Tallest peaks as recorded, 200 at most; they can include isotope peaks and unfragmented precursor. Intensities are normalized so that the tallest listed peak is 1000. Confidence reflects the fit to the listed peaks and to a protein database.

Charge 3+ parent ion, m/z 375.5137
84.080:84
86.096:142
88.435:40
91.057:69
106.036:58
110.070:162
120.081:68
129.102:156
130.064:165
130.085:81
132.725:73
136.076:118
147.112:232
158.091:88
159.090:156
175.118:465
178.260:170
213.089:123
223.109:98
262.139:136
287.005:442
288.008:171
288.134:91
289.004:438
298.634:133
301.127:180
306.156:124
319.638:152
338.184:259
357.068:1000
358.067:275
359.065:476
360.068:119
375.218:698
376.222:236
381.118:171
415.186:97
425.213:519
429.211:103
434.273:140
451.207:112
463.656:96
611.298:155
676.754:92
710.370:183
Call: NYHVWSYR
Confidence: confident, 99%
Chemical formula: C53H69N15O13 | Calculated monoisotopic mass: 1123.5199 Da | Precursor mass error: -0.6 ppm | Matched intensity: 24% | Bond coverage: 5 of 7 | Neutral mass: 1123.519 Da | Residues whose order the peaks leave open: N1-H3
Fragment matches:
  110.070 imm H
  136.076 imm Y
  158.091 y1-NH3
  159.090 imm W
  175.118 y1
  306.156 y4^2
  338.184 y2
  425.213 y3
  611.298 y4
  710.370 y5

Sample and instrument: Sample conditions: organism: Saccharomyces cerevisiae. Proteins were digested with trypsin. The method of fragmentation was HCD.